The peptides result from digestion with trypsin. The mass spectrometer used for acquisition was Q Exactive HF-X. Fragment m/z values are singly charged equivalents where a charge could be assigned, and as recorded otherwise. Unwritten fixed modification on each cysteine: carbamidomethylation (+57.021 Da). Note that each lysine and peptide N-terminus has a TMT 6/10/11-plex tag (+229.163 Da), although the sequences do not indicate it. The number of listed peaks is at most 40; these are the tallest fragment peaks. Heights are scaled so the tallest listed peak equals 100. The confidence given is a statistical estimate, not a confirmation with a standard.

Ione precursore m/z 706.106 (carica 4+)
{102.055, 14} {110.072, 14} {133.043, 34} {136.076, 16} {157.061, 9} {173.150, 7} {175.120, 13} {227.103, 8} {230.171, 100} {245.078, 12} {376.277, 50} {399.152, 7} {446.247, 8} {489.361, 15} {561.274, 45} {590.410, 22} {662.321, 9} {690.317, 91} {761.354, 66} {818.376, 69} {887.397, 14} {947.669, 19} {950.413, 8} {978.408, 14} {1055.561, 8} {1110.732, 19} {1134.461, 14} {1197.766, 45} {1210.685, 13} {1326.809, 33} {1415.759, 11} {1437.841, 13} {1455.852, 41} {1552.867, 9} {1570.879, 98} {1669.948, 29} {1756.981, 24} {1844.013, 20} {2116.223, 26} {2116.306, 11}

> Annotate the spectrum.
y1 +K = 376.277, y2 +L = 489.361, y3 +T = 590.410, y4 +K = 947.669, y5 +Y = 1110.732, y6 +S = 1197.766, y7 +E = 1326.809, y8 +E = 1455.852, y9 +D = 1570.879, y10 +V = 1669.948, y11 +S = 1756.981, y12 +S = 1844.013, b2 +SE = 446.247, b3 +D = 561.274, b4 +E = 690.317, b5 +A = 761.354, b6 +G = 818.376, b7 +C = 978.408, y8-H2O = 1437.841, y9-H2O = 1552.867, b9-H2O = 1134.461, a4 = 662.321, a7 = 950.413, int(ED) = 245.078, imm E = 102.055, imm C(cam) = 133.043, imm Y = 136.076, intact tag = 230.171

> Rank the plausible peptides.
SEDEAGCSSVDEESYKTLK
Match probability: 99%

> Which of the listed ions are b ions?
b2, b3, b4, b5, b6 and b7.